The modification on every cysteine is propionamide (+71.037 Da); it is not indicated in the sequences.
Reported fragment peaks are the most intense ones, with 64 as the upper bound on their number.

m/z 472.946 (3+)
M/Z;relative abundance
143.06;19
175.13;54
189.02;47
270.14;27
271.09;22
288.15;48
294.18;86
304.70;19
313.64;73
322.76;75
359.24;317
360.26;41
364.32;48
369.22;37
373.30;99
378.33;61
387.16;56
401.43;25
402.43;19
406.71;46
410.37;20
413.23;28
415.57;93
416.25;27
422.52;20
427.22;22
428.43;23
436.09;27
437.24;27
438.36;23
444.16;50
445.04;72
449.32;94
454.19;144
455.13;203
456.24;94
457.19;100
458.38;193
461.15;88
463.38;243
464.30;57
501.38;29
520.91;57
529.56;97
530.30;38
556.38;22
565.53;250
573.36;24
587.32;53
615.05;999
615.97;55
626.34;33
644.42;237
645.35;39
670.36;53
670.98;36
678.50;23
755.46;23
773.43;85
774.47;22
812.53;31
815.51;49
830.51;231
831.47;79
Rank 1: STVKLPFGIDALR, 0.99
Modified residues: none; Formula: C65H109N17O18; Calculated monoisotopic mass: 1415.8136 Da; Bond coverage: 6 of 12; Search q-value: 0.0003
Interpreted peaks: 175.13: y1 +R, 359.24: y3 +AL, 587.32: y5 +ID, 294.18: y5 2+, 644.42: y6 +G, 322.76: y6 2+, 615.05: y11 2+, 189.02: b2 +ST, 416.25: b4 +VK, 830.51: b8, 415.57: b8 2+, 457.19: y4-NH3, 755.46: b7-H2O, 812.53: b8-H2O, 463.38: b9-H2O 2+, 565.53: y10 2+ or b11 2+, 773.43: b7 or y7-H2O, 360.26: y3 iso1, 645.35: y6 iso1, 831.47: b8 iso1

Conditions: The sample: run type: fraction series; organism: Methanosaeta and Candidatus Velamenicoccus archaeovorus (enrichment culture); material: cells; medium: methanogenic medium with limonene as carbon source; extract: 10 000 S pellet (10kS cells); fraction: gel slice 10. Digestion of the proteins employed trypsin. Fragment spectra were generated by CID and measured on LTQ Orbitrap Velos. Fragment m/z values are accurate only to about 0.5.